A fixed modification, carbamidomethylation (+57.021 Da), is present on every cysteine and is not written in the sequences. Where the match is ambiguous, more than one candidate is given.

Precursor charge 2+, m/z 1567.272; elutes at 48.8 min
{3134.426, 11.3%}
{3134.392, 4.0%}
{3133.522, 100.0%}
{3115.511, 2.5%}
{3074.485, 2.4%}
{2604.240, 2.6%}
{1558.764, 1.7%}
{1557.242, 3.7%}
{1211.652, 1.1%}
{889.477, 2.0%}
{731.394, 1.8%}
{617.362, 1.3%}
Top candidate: VTSEILNNNLISSTTDYSYQSANGLNVSK picked at isotope +1 [30%] or VTSEILNNNLISSTTDYSYQ[Deamidated]SANGLNVSK [20%]
A deamidated peptide is hard to tell from a heavier isotope of the unmodified one.
Identified fragments under the best match:
889.477  y9
731.394  y7
617.362  y6
1211.652  b11

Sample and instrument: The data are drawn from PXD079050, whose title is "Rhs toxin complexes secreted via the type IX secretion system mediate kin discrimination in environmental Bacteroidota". The analysed material came from Chryseobacterium nematophagum. The sample was digested using trypsin. The instrument used was timsTOF HT.